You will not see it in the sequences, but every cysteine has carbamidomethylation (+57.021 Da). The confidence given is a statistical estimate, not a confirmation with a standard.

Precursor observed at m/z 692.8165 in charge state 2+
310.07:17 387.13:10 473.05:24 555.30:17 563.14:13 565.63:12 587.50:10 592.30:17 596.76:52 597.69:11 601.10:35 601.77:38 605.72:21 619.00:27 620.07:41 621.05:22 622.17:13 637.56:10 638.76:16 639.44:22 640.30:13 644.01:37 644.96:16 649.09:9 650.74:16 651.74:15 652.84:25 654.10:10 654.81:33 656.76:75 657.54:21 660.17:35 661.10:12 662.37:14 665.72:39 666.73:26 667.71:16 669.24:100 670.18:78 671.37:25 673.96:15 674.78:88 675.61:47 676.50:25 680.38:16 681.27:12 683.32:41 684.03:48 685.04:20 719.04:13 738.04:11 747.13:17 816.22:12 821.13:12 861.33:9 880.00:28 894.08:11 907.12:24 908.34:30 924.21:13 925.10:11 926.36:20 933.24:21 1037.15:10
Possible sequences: {"SSSSESTVFYYK": 0.99}
Mods: none
Molecular formula: C62H89N13O23
Theoretical neutral mass: 1383.6194 Da
Mass error: -0.7 ppm
Matched intensity: 14%
Bond coverage: 6 of 11
Observed mass: 1383.618 Da
Ion assignments:
- y2, 310.07
- y3, 473.05
- y10(2+), 605.72
- y4, 620.07
- y4 M+1, 621.05
- precursor-H2O(2+), 684.03
- y5, 719.04
- b8-H2O, 747.13
- y7, 907.12

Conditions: Enzyme: trypsin. Note that fragmentation was by CID. Low-resolution MS/MS; allow 0.5 m/z on fragment masses.